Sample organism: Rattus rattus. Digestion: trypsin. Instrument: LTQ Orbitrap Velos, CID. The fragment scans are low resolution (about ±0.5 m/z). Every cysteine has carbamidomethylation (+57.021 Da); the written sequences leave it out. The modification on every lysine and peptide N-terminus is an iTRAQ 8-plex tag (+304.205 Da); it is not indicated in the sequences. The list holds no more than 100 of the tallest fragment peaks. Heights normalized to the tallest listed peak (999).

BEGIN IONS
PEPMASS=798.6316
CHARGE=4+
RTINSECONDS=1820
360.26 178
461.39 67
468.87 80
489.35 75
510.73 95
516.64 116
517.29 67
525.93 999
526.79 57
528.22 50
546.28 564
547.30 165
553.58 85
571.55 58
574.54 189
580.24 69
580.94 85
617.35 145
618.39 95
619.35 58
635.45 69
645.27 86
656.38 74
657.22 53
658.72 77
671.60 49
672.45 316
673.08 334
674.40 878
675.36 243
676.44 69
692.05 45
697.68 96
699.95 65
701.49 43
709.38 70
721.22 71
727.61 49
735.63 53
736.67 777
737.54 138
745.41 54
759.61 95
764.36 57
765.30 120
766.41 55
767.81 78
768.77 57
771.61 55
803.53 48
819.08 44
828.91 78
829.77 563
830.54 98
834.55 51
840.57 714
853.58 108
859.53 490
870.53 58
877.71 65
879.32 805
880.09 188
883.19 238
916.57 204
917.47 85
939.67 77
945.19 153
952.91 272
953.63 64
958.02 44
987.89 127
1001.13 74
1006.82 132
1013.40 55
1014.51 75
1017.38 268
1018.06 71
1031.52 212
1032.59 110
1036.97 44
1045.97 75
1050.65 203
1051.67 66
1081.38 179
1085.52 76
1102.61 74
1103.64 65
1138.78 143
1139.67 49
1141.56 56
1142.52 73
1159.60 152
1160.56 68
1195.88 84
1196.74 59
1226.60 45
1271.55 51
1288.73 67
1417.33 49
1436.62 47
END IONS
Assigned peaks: y3 +QGR 360.26, y4 +E 489.35, y5 +G 546.28, y6 +A 617.35, y7 +G 674.40, y9 +NQ 916.57, y10 +D 1031.52, y11 +A 1102.61, y12 +G 1159.60, y13^2 +E 645.27, b1 +R 461.39, b5^2 468.87, b6 +N 1050.65, b6^2 525.93, b7^2 +P 574.54, b9^2 +PV 672.45, b10^2 +Q 736.67, b11^2 +G 765.30, b12^2 +E 829.77, b13^2 +V 879.32, b14^2 +M[+15.9949] 952.91, b15^2 +E 1017.38, b17^2 +GA 1081.38, b18^2 +D 1138.78, b19^2 +N 1195.88, y7-H2O 656.38, y11-NH3 1085.52, y12-H2O 1141.56, y12-NH3 1142.52, y5 13C 547.30, y7 13C 675.36, y9 13C 917.47, b6 13C 1051.67, y11 13C 1103.64, y12 13C 1160.56
Possible peptides:
  RPQYSNPPVQGEVM[+15.9949]EGADNQGAGEQGR, probability 0.99
Mods: oxidation on M14; Chemical formula: C124[13C]7H207N42[15N]O48S; Monoisotopic mass: 3190.5005 Da; Precursor error: -1.0 ppm; Share of listed intensity explained: 58%; Cleavages seen: 20 of 26; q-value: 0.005